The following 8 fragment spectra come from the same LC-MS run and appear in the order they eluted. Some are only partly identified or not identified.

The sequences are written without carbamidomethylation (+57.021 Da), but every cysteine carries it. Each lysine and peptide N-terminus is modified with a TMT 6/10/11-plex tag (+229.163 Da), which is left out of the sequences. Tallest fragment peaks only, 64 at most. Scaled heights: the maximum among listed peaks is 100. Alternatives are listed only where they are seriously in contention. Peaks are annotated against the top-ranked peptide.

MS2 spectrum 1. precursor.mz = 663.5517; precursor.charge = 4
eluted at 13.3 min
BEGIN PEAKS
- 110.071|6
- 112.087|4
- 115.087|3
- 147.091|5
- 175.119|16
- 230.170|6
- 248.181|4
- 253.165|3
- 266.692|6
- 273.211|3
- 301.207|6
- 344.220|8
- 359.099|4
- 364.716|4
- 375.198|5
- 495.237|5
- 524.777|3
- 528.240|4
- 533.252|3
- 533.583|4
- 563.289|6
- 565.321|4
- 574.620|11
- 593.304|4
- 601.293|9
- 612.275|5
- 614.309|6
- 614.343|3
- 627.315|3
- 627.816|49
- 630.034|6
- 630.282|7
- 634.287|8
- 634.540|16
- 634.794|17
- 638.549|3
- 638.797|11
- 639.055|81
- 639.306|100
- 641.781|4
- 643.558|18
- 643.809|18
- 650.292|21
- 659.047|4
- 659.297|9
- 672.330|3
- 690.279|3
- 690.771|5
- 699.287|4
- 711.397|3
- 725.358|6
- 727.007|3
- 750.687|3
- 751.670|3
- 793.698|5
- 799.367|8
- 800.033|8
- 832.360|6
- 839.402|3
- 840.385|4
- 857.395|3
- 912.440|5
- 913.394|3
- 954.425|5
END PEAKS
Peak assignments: 175.119 y_1, 375.198 y_3, 601.293 y_5, 672.330 y_6, 832.360 y_7, 699.287 y_11²⁺, 301.207 b_1, 364.716 b_5²⁺, 627.816 b_10²⁺, 650.292 y_11-H3PO4²⁺, 690.279 y_11-H2O²⁺, 690.771 y_11-NH3²⁺, 913.394 y_16-H3PO4²⁺, 711.397 b_5-NH3, 273.211 a_1, 639.055 prec-H3PO4⁴⁺, 659.047 prec-H2O⁴⁺, 659.297 prec-NH3⁴⁺, 112.087 immonium R-NH3, 230.170 tag ion, 639.306 prec-H3PO4⁴⁺ isotope
Best hit: APSSRPQGEDQRNS(ph)CAPEAER - highly likely
Modified residues: phosphorylation on S14
Species: Danio rerio
Precursor neutral mass: 2650.178 Da

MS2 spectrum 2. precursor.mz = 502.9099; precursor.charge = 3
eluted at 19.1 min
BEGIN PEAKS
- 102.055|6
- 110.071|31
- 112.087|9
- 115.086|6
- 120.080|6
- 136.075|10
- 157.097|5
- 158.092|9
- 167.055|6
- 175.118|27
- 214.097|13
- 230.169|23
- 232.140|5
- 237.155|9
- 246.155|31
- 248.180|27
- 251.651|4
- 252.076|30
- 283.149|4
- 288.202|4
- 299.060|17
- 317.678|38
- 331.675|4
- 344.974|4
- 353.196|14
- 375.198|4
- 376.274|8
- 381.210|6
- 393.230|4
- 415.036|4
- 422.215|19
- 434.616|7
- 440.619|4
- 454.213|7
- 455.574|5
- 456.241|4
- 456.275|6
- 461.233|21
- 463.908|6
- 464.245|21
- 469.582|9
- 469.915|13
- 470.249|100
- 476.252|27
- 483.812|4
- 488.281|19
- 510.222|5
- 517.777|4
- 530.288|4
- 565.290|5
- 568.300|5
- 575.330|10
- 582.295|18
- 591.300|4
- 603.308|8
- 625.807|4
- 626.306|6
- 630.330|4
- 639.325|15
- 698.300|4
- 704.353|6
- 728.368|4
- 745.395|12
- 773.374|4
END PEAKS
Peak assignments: 175.118 y_1, 246.155 y_2, 375.198 y_3, 488.281 y_4, 603.308 y_5, 704.353 y_6, 237.155 b_2²⁺, 510.222 b_6²⁺, 158.092 y_1-NH3, 773.374 y_7-H3PO4, 456.275 b_2-NH3, 353.196 b_4-H3PO4²⁺, 461.233 b_6-H3PO4²⁺, 517.777 b_7-H3PO4²⁺, 582.295 b_8-H3PO4²⁺, 470.249 prec-H3PO4³⁺, 102.055 immonium E, 112.087 immonium R-NH3, 136.075 immonium Y, 230.169 tag ion
Best hit: SRYS(ph)TDLEAR - almost certain
Modified residues: phosphorylation on S4
Species: Danio rerio
Precursor neutral mass: 1505.708 Da

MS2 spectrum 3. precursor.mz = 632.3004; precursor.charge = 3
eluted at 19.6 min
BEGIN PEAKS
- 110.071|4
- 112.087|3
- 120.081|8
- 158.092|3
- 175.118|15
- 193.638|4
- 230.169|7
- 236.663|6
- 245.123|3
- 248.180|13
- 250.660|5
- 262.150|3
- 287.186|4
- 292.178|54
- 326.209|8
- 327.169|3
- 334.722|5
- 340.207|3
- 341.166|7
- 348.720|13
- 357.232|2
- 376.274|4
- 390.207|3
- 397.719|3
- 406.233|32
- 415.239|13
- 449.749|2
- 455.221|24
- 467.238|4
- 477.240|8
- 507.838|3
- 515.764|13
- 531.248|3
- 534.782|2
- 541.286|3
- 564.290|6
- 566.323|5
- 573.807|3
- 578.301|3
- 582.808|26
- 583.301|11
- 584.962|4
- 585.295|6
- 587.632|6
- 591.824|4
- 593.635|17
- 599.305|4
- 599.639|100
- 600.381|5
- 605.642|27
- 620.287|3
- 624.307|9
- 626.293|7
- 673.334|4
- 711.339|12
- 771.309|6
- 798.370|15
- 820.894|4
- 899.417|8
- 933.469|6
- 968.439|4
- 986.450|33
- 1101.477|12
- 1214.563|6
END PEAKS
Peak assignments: 175.118 y_1, 262.150 y_2, 390.207 y_3, 477.240 y_4, 624.307 y_5, 711.339 y_6, 798.370 y_7, 899.417 y_8, 986.450 y_9, 1101.477 y_10, 1214.563 y_11, 193.638 b_1²⁺, 250.660 b_2²⁺, 341.166 b_3²⁺, 455.221 b_5²⁺, 158.092 y_1-NH3, 245.123 y_2-NH3, 968.439 y_9-H2O, 292.178 b_3-H3PO4²⁺, 348.720 b_4-H3PO4²⁺, 406.233 b_5-H3PO4²⁺, 449.749 b_6-H3PO4²⁺, 599.639 prec-H3PO4³⁺, 626.293 prec-H2O³⁺, 112.087 immonium R-NH3, 120.081 immonium F, 230.169 tag ion
Best hit: RNT(ph)IDSTSSFSQSR - almost certain
Modified residues: phosphorylation on T3
Species: Danio rerio
Precursor neutral mass: 1893.879 Da

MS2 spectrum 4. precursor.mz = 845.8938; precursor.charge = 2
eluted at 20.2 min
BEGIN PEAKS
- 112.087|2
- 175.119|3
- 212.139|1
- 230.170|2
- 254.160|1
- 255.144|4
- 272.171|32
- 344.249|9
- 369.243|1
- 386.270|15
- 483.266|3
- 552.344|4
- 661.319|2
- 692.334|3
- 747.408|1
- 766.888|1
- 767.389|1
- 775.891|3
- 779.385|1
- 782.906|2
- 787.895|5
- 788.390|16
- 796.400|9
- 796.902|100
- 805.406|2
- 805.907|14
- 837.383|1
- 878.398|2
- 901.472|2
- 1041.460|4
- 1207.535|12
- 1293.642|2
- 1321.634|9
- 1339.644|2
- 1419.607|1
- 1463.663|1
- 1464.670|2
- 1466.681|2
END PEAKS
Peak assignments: 175.119 y_1, 272.171 y_2, 692.334 y_6, 878.398 y_8, 1041.460 y_9, 386.270 b_1, 1419.607 b_10, 254.160 y_2-H2O, 255.144 y_2-NH3, 1207.535 y_11-H3PO4, 552.344 b_3-H3PO4, 901.472 b_6-H3PO4, 1321.634 b_10-H3PO4, 661.319 b_10-H3PO4²⁺, 796.902 prec-H3PO4²⁺, 837.383 prec-NH3²⁺, 112.087 immonium R-NH3, 230.170 tag ion
Best hit: RPS(ph)YGEYGAEPR - almost certain
Modified residues: phosphorylation on S3
Species: Danio rerio
Precursor neutral mass: 1689.773 Da

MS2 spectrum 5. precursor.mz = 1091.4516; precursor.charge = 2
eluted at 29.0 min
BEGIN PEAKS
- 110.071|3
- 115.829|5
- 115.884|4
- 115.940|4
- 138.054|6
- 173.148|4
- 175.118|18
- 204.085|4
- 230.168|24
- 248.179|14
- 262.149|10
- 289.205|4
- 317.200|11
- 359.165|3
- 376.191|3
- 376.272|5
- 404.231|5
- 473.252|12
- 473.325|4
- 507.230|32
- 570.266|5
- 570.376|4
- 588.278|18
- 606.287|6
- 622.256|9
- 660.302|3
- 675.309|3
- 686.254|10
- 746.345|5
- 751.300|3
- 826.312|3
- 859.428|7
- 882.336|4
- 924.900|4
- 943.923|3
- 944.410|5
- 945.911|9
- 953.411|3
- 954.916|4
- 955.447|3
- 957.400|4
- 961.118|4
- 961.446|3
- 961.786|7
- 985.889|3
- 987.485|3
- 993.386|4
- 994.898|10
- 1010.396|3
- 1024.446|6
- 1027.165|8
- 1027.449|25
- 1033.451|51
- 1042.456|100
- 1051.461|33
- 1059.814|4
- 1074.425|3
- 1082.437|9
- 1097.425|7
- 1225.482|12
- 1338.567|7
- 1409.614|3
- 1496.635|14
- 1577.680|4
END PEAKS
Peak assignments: 175.118 y_1, 262.149 y_2, 376.191 y_3, 507.230 y_4, 622.256 y_5, 751.300 y_6, 882.336 y_7, 1010.396 y_8, 1097.425 y_9, 1225.482 y_11, 1338.567 y_12, 1409.614 y_13, 1496.635 y_14, 317.200 b_1, 404.231 b_2, 686.254 b_4, 957.400 b_7, 359.165 y_3-NH3, 473.252 b_3-H3PO4, 588.278 b_4-H3PO4, 675.309 b_5-H3PO4, 746.345 b_6-H3PO4, 826.312 b_6-H2O, 859.428 b_7-H3PO4, 987.485 b_9-H3PO4, 1577.680 b_14-H3PO4, 289.205 a_1, 1042.456 prec-H3PO4²⁺, 1082.437 prec-H2O²⁺, 230.168 tag ion
Best hit: SSS(ph)DSALGASQMEDMNSR - highly likely
Modified residues: phosphorylation on S3
Species: Danio rerio
Precursor neutral mass: 2180.889 Da

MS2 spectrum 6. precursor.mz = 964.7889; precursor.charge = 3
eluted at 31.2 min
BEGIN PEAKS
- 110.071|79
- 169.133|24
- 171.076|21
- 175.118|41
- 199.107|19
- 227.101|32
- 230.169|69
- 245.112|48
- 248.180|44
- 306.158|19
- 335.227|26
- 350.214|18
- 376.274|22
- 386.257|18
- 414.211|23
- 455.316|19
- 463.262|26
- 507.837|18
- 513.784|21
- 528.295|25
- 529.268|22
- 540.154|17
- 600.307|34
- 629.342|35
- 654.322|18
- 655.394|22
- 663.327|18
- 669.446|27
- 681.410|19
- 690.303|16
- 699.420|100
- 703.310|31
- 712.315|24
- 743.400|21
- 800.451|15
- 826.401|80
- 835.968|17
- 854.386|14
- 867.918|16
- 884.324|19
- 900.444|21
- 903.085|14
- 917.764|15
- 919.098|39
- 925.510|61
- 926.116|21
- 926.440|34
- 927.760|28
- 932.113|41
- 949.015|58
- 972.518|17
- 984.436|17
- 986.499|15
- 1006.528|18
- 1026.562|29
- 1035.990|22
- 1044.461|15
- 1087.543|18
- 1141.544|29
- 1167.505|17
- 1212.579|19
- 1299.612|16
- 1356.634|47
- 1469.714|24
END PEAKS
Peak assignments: 175.118 y_1, 529.268 y_4, 600.307 y_5, 826.401 y_7, 1141.544 y_10, 1212.579 y_11, 1299.612 y_12, 1356.634 y_13, 1469.714 y_14, 854.386 b_5, 712.315 b_10²⁺, 984.436 b_16²⁺, 414.211 y_3-H2O, 528.295 b_3-H3PO4, 986.499 b_7-H3PO4, 1087.543 b_8-H3PO4, 1167.505 b_8-H2O, 663.327 b_10-H3PO4²⁺, 703.310 b_10-H2O²⁺, 110.071 immonium H, 230.169 tag ion
Best hit: QS(ph)TVETETHTLGSATDVPEAPQER - about even; QST(ph)VETETHTLGSATDVPEAPQER - less likely
Localization is not certain.
Species: Danio rerio
Precursor neutral mass: 2891.345 Da

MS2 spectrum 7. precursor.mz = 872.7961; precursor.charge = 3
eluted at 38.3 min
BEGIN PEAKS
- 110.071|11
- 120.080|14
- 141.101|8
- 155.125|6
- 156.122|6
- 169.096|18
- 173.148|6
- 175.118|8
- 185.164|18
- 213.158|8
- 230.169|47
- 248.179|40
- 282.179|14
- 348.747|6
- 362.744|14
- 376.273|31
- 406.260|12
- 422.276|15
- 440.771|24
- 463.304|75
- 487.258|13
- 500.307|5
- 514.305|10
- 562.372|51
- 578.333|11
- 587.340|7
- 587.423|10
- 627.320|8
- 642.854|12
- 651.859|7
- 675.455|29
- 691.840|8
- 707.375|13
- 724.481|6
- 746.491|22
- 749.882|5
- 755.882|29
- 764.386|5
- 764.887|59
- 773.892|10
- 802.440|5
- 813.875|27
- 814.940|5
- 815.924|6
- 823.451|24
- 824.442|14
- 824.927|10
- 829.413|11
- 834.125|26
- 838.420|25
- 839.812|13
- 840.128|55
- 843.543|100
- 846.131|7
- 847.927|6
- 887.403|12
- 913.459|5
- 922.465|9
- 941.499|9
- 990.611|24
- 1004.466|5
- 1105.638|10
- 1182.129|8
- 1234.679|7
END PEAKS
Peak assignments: 376.273 y_1, 463.304 y_2, 562.372 y_3, 675.455 y_4, 746.491 y_5, 843.543 y_6, 422.276 y_6²⁺, 990.611 y_7, 1105.638 y_8, 1234.679 y_9, 587.423 b_1, 724.481 b_2, 362.744 b_2²⁺, 406.260 b_3²⁺, 627.320 b_6²⁺, 691.840 b_7²⁺, 813.875 b_9²⁺, 887.403 b_10²⁺, 440.771 b_4-H3PO4²⁺, 514.305 b_5-H3PO4²⁺, 578.333 b_6-H3PO4²⁺, 642.854 b_7-H3PO4²⁺, 707.375 b_8-H3PO4²⁺, 764.887 b_9-H3PO4²⁺, 838.420 b_10-H3PO4²⁺, 922.465 b_12-H3PO4²⁺, 840.128 prec-H3PO4³⁺, 141.101 int(PA-CO), 169.096 int(PA), 185.164 int(LV-CO), 213.158 int(LV), 282.179 int(PAL), 110.071 immonium H, 120.080 immonium F, 230.169 tag ion
Best hit: KHSS(ph)FQEEDFPALVSK - highly likely
Modified residues: phosphorylation on S4
Species: Danio rerio
Precursor neutral mass: 2615.366 Da

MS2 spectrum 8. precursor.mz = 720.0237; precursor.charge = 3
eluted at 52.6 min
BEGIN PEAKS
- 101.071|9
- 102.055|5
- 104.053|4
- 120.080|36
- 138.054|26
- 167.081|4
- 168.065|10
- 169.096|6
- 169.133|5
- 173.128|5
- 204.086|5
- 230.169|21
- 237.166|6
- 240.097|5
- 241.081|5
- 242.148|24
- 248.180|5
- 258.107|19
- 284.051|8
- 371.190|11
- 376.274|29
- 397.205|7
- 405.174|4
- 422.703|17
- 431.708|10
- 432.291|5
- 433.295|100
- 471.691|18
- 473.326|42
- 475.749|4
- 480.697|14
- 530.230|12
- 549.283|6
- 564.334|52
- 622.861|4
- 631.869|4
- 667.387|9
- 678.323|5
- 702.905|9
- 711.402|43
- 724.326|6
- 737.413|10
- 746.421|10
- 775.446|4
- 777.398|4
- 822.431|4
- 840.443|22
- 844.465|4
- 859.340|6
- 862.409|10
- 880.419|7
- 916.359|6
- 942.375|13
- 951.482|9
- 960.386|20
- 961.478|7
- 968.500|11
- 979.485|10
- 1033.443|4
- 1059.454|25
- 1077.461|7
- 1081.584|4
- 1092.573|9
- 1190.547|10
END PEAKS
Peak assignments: 376.274 y_1, 433.295 y_2, 564.334 y_3, 711.402 y_4, 840.443 y_5, 968.500 y_6, 1081.584 y_7, 1077.461 b_7, 1190.547 b_8, 822.431 y_5-H2O, 951.482 y_6-NH3, 475.749 y_6-H2O²⁺, 549.283 b_3-H3PO4, 678.323 b_4-H3PO4, 859.340 b_5-H2O, 880.419 b_6-H3PO4, 960.386 b_6-H2O, 979.485 b_7-H3PO4, 1059.454 b_7-H2O, 1092.573 b_8-H3PO4, 240.097 int(QE-H2O), 242.148 int(LQ), 258.107 int(QE), 371.190 int(LQE), 405.174 int(QEF), 101.071 immonium Q, 102.055 immonium E, 104.053 immonium M, 120.080 immonium F, 230.169 tag ion
Best hit: SYS(ph)ETTVLQEFMGK - more likely than not; S(ph)YSETTVLQEFMGK - less likely
Localization is not certain.
Species: Danio rerio
Precursor neutral mass: 2157.049 Da

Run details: Sample: Danio rerio. The study asks how loss of the fatty acid elongase elovl6 rewires lipid and glucose metabolism in zebrafish liver. Livers of wild-type and elovl6 knockout fish (three fish pooled per sample, three samples per genotype) were analysed by transcriptomics, TMT proteomics and TMT phosphoproteomics. These runs are high-pH fractions of one TMT-labelled, phosphopeptide-enriched pool holding both genotypes. Conditions of this sample: material: liver; extract: IMAC phosphopeptide enrichment; tmt mix: wild type and elovl6 knockout livers. The protease here was trypsin. Instrument: Q Exactive Plus, HCD.